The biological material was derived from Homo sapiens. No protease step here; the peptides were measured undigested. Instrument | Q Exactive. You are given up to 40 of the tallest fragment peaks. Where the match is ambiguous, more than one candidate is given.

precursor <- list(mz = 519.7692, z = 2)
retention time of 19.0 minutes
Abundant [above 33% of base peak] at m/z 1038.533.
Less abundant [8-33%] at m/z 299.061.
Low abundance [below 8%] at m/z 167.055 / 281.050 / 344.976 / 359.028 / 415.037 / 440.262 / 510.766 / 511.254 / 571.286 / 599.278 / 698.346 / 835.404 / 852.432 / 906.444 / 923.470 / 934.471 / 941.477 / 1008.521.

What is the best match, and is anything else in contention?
{"SPREEPRAP": "almost certain, 99%"}

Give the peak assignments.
{"440.262": "y(4)", "510.766": "prec-H2O^2+", "511.254": "prec-NH3^2+", "571.286": "a(5)", "599.278": "b(5)", "698.346": "y(6)", "835.404": "b(7)-NH3", "852.432": "b(7)", "906.444": "b(8)-NH3", "923.470": "b(8)", "934.471": "y(8)-NH3", "1038.533": "prec"}